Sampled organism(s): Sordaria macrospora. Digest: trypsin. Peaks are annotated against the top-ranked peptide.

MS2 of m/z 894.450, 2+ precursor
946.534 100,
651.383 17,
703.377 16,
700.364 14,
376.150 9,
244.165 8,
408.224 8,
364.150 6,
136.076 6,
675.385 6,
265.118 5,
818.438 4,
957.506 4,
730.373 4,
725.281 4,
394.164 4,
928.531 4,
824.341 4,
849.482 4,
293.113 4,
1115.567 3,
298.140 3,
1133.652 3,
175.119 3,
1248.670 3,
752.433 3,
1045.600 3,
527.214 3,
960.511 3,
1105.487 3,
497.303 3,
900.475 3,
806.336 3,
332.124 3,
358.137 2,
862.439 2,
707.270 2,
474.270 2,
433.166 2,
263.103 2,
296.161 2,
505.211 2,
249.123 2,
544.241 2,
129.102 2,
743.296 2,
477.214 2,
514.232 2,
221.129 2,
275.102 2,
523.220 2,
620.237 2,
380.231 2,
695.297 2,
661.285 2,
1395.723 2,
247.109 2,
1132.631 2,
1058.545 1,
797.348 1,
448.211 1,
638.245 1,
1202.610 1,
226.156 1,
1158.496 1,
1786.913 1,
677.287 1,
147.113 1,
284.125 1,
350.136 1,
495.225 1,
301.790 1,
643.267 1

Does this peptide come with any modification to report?
No modification to report.

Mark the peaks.
946.534 -> y10, 651.383 -> y7, 376.150 -> b3-H2O, 244.165 -> y2, 408.224 -> int PGPGV, 364.150 -> int TFD, 136.076 -> Y immonium, 265.118 -> a2, 725.281 -> b6-H2O, 394.164 -> b3, 928.531 -> y10-H2O, 824.341 -> b7-H2O, 849.482 -> y9, 293.113 -> b2, 752.433 -> y8, 1045.600 -> y11, 527.214 -> int YTFD, 497.303 -> y5, 332.124 -> int FDS-H2O, 263.103 -> int FD, 296.161 -> int PPT, 249.123 -> int TF, 129.102 -> y1-H2O, 743.296 -> b6, 221.129 -> int TF-CO, 275.102 -> b2-H2O, 523.220 -> b4-H2O, 1132.631 -> y12, 638.245 -> b5-H2O, 226.156 -> y2-H2O, 147.113 -> y1, 350.136 -> int FDS

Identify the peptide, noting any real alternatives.
EYTFDSVPPTPGPGVPK (firm)

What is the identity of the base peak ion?
m/z 946.534 = y10; the last 10 residues (PPTPGPGVPK), charge 1+.

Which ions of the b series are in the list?
b2, b3 and b6.